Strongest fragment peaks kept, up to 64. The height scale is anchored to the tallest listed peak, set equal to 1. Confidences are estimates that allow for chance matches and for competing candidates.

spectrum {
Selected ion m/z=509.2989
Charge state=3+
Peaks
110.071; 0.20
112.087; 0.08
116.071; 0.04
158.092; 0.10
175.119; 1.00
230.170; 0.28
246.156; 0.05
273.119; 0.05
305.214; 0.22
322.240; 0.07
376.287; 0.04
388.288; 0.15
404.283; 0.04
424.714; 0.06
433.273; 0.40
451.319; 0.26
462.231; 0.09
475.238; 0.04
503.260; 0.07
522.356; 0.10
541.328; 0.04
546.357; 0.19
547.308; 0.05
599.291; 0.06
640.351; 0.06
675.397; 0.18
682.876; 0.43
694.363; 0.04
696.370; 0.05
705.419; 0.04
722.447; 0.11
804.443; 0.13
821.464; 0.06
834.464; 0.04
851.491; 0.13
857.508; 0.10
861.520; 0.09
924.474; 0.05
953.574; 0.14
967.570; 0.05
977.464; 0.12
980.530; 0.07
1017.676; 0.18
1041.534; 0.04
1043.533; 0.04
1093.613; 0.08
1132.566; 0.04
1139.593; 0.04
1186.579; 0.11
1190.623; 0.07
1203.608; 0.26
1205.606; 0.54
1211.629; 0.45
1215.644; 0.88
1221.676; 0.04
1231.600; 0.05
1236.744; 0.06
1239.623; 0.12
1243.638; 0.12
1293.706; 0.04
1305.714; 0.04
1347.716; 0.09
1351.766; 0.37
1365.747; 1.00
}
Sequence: [TMTpro]-QLEEK[TMTpro]DR, 99%
Mods: a TMTpro tag on the N-terminus and a TMTpro tag on K5 | Formula: C53[13C]14H114N14[15N]4O21 | Monoisotopic mass: 1524.8757 Da | Precursor error: -0.5 ppm | Matched intensity: 32% | Order taken from the database: none
Interpreted peaks: y1 at 175.119 | b1 at 433.273 | b6 at 1351.766 | intact tag at 305.214 | b2 at 546.357 | b3 at 675.397 | y4 at 851.491 | b4 at 804.443 | y3 at 722.447 | y1-NH3 at 158.092 | y6 at 1093.613 | R-NH3 immonium at 112.087 | y5 at 980.530 | b5 at 1236.744 | y2-NH3 at 273.119 | y6²⁺ at 547.308 | y3-NH3 at 705.419 | y4-NH3 at 834.464

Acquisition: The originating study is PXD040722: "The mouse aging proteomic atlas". The material is from Mus musculus. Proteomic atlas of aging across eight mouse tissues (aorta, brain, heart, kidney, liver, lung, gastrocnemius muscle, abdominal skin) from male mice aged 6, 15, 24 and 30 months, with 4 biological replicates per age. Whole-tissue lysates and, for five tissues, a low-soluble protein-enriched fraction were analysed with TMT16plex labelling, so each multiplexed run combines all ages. The sample: strain: C57BL/6J; genotype: wild type; mixed in run: ages 6, 15, 24 and 30 months. The protease used was trypsin. The experiment used Orbitrap Fusion Lumos as its mass spectrometer.